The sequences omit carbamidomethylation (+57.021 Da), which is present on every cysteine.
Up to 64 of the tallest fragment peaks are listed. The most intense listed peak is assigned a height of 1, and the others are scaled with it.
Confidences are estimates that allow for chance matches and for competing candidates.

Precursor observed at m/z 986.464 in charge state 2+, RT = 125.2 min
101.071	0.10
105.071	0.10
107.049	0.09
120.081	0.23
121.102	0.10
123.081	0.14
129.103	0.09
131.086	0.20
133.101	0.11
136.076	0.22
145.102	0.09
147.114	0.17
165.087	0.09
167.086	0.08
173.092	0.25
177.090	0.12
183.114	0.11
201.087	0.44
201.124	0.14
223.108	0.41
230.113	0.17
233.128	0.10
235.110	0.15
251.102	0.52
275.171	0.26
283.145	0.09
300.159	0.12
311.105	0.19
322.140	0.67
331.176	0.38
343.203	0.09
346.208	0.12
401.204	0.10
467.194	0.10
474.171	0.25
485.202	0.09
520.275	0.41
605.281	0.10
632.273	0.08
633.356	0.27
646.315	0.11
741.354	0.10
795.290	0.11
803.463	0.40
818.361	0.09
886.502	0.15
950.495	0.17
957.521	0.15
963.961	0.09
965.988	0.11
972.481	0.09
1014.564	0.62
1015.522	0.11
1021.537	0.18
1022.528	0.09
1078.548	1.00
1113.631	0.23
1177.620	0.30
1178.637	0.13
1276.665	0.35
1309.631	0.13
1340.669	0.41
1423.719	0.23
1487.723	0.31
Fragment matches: 1078.548 = y12 | 322.140 = b3 | 1014.564 = y12-CH4SO | 251.102 = b2 | 1340.669 = y14 | 520.275 = y6 | 223.108 = a2 | 803.463 = y9 | 1276.665 = y14-CH4SO | 1487.723 = y15 | 1177.620 = y13 | 633.356 = y7 | 275.171 = y3 | 474.171 = int YFM[Dioxidation] | 1423.719 = y15-CH4SO | 1113.631 = y13-CH4SO | 120.081 = F immonium | 136.076 = Y immonium | 311.105 = int FM[Dioxidation] | 1021.537 = y11 | 147.114 = y1 | 950.495 = y10 | 235.110 = int YA | 886.502 = y10-CH4SO | 201.124 = y2-NH3 | 346.208 = y4 | 795.290 = b6 | 467.194 = b4-H2O | 485.202 = b4 | 129.103 = y1-H2O | 632.273 = b5
Possible identities:
#1 SYAYFM[Dioxidation]VGAM[Oxidation]GLLSSAGAK, probability 0.90
Mods: dioxidation on M6 and oxidation on M10
Formula: C87H134N20O28S2
Calculated monoisotopic mass: 1970.9118 Da
Intensity explained: 67%
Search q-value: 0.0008
Neutral mass: 1970.913 Da
Residues whose order the peaks leave open: S1-Y2, G11-L12, G17-A18

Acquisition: Biological source: Saccharomyces cerevisiae. Mitochondria solubilised in digitonin for blue-native PAGE slices, or in Laemmli buffer for SDS-PAGE sections; in-gel tryptic digestion; nano-LC C18 reversed phase; Orbitrap Exploris 480, positive mode, data-dependent HCD MS/MS, label-free. Conditions of this sample: material: mitochondria. enzyme=trypsin. Run on Orbitrap Exploris 480.